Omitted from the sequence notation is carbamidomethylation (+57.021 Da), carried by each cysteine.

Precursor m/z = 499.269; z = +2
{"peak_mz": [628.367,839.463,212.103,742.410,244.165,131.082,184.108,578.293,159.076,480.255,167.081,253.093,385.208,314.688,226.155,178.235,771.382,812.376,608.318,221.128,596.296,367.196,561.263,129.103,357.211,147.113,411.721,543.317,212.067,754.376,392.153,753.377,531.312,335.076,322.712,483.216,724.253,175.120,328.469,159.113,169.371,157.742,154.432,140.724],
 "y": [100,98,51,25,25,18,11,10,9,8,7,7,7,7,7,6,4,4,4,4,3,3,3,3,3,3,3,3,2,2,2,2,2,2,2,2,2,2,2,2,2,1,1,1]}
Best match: SAPNPSSIPK (very high)
PTMs: none
Monoisotopic mass: 996.5240 Da
Cleavages seen: 6 of 9
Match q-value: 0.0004
Residues whose order the peaks leave open: S1-A2, S6-I8
Peak annotations: 628.367: y6 | 839.463: y8 | 212.103: PN internal | 742.410: y7 | 244.165: y2 | 131.082: a2 | 184.108: PN-CO internal | 159.076: b2 | 385.208: PSSI internal | 314.688: y6++ | 226.155: y2-H2O | 129.103: y1-H2O | 147.113: y1 | 411.721: y8-NH3++ | 754.376: b8 | 531.312: y5 | 483.216: PNPSS internal

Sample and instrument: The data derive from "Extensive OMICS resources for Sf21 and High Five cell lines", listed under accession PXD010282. The study covers Spodoptera frugiperda and Trichoplusia ni. Sample conditions: strain: High Five; material: cells; extract: tryptic peptides, high pH reversed-phase prefractionated; method: MaxQuant Andromeda peak list, HCD FTMS. The protease used was trypsin. The software merged each recognised isotope cluster into one peak at charge 1.